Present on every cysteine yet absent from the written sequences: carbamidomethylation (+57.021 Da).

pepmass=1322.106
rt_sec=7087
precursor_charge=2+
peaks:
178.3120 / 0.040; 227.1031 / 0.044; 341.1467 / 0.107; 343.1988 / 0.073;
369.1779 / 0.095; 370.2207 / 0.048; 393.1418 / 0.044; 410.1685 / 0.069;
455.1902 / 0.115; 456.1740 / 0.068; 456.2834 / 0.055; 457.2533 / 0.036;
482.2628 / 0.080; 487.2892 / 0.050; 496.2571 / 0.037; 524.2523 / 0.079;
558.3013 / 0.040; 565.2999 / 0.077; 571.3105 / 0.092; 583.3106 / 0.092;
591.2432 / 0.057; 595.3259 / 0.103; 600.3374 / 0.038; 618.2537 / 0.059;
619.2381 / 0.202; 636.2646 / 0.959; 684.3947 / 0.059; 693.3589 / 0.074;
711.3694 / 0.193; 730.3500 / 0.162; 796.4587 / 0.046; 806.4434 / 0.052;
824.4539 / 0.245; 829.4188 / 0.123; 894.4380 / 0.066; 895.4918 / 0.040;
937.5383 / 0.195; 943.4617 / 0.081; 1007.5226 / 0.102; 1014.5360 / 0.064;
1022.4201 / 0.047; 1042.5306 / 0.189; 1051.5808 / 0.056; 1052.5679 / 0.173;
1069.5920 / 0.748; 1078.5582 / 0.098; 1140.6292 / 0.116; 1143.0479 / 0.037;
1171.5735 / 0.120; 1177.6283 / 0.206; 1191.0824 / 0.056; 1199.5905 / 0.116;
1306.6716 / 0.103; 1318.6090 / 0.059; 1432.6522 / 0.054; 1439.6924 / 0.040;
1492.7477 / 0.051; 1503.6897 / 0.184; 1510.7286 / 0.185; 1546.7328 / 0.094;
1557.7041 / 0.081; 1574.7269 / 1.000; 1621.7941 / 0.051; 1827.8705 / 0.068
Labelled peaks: 410.17 (y3), 636.26 (y5), 1022.42 (y9), 595.33 (b5), 894.44 (b8), 1007.52 (b9), 1078.56 (b10), 1177.63 (b11), 1306.67 (b12), 1492.75 (b13), 1621.79 (b14), 393.14 (y3-NH3), 618.25 (y5-H2O), 619.24 (y5-NH3), 341.15 (internal PEN), 455.19 (internal PENN), 496.26 (internal KGFY), 583.31 (internal PSDIAV)
Top candidate: VKGFYPSDIAVEWESNGQPENNY (probable)
Share of listed intensity explained: 31%
Backbone bonds with an ion: 10 of 22
Observed mass: 2642.197 Da
Residues the ladder does not order: V1-Y5, P6-D8, S15-Q18, P19-E20, N21-Y23

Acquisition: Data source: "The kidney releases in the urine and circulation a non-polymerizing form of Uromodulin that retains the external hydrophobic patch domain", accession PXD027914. This sample is of Homo sapiens origin. Conditions of this sample: method: Orbitrap Fusion Lumos, chymotrypsin digest, EThcD. enzyme=chymotrypsin. The fragments were produced by HCD.